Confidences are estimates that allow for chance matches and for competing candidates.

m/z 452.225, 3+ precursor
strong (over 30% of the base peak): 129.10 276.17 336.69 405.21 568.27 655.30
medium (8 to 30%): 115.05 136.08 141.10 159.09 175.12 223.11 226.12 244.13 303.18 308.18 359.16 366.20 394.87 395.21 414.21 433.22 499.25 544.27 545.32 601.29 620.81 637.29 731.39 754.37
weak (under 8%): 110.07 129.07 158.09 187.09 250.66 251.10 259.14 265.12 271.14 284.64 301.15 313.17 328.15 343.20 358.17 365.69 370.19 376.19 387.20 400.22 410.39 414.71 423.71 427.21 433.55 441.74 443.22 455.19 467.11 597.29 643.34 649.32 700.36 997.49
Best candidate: DK[GG]DKVSYETR
Posterior probability: 0.85
Runners-up: DKDK[GG]VSYETR - 0.10
Modifications: a diglycine remnant of ubiquitin on K2; Monoisotopic mass: 1353.6525 Da; Cleavages seen: 8 of 9; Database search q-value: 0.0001; Precursor neutral mass: 1353.653 Da; Order not fixed by the main ion series: D1-K2
Interpreted peaks for the leading candidate:
ion	m/z
immonium Y	136.08
y_1-NH3	158.09
y_1	175.12
int(SY-CO)	223.11
int(DK)	244.13
int(SY)	251.10
y_2-NH3	259.14
y_2	276.17
y_4 2+	284.64
b_4 2+	301.15
y_5 2+	328.15
int(DKV)	343.20
b_2	358.17
y_3-H2O	387.20
y_3	405.21
y_7-NH3 2+	433.22
y_7 2+	441.74
b_3-H2O	455.19
y_8 2+	499.25
y_4	568.27
b_4	601.29
y_5-H2O	637.29
y_5	655.30
b_5	700.36
y_6	754.37
y_8	997.49

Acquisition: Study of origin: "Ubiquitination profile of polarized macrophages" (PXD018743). The sample comes from Mus musculus. Sample conditions: material: macrophages; treatment: lipopolysaccharide; extract: K-ε-GG ubiquitin remnant peptide enrichment. The peptides come from proteins digested with trypsin. Spectra were recorded on Q Exactive using HCD fragmentation.